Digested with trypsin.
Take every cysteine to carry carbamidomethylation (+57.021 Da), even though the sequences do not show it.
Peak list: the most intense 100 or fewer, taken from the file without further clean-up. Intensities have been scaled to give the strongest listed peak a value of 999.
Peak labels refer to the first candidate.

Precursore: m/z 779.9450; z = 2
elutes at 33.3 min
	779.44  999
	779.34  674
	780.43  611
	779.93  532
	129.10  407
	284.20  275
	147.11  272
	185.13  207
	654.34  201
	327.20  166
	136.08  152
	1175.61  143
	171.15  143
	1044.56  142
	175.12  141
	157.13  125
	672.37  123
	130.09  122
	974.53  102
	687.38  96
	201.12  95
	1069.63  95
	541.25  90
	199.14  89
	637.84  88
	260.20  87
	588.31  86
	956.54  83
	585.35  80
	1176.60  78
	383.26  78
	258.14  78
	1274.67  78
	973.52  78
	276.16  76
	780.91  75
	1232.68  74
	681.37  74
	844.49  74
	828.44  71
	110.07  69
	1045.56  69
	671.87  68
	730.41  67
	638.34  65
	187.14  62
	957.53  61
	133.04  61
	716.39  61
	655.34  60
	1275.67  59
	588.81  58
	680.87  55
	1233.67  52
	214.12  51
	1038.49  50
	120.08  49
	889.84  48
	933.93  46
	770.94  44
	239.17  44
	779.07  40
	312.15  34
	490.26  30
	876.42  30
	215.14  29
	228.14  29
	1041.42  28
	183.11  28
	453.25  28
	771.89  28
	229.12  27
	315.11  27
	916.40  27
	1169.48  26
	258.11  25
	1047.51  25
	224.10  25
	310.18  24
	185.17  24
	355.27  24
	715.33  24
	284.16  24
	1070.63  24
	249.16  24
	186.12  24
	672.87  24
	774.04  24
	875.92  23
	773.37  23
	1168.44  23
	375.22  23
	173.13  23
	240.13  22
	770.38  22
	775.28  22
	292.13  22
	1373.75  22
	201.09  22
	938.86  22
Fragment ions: 129.10 (y1-H2O+), 147.11 (y1+), 327.20 (b3+), 136.08 (immonium Y), 171.15 (a2+), 672.37 (y11-NH3++), 130.09 (y1-NH3+), 974.53 (b8+), 1069.63 (y9+), 199.14 (b2+), 956.54 (y8+), 258.14 (y2-H2O+), 276.16 (y2+), 1232.68 (y10+), 681.37 (y11++ iso1), 828.44 (y7+), 671.87 (y11-H2O++), 730.41 (y12++), 680.87 (y11++), 1233.67 (y10+ iso1), 770.94 (precursor-H2O++), 490.26 (b4+), 310.18 (b3-NH3+), 1070.63 (y9+ iso1), 672.87 (y11-NH3++ iso1), 375.22 (y3+)
Suggested sequence: VVQYLKDQPLVEK, 99%
PTMs: none | Elemental formula: C72H119N17O21 | Error: -0.8 ppm | Cleavages seen: 10 of 12 | Stretches of unproven order: D7-Q8, P9-L10